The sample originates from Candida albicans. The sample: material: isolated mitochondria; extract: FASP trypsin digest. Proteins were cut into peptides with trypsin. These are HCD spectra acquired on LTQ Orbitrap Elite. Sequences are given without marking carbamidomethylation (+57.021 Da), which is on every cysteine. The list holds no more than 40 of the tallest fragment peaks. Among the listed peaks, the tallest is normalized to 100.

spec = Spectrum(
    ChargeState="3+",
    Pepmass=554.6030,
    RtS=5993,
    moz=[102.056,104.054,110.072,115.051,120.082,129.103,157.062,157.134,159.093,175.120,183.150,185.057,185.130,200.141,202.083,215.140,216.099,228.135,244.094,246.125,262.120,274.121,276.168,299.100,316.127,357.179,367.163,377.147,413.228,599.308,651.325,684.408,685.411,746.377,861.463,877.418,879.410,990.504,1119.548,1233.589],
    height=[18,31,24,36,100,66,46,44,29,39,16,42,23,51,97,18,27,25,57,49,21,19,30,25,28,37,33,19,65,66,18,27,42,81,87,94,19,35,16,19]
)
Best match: SNNINEIMFWHTR
Confidence: firm
Could also be: none in contention
Molecular formula: C73H108N22O21S; Monoisotopic mass: 1660.7780 Da; Error: +5.5 ppm; Backbone bonds with an ion: 11 of 12; Measured neutral mass: 1660.787 Da
Peak assignments: 102.06 is immonium E, 104.05 is immonium M, 110.07 is immonium H, 120.08 is immonium F, 159.09 is immonium W, 175.12 is y1, 185.06 is b2-NH3, 200.14 is int(NI-CO), 202.08 is b2, 216.10 is int(NE-CO), 228.14 is int(NI), 244.09 is int(NE), 276.17 is y2, 299.10 is b3-NH3, 316.13 is b3, 357.18 is int(INE), 413.23 is y3, 599.31 is y4, 746.38 is y5, 877.42 is y6, 990.50 is y7, 1119.55 is y8, 1233.59 is y9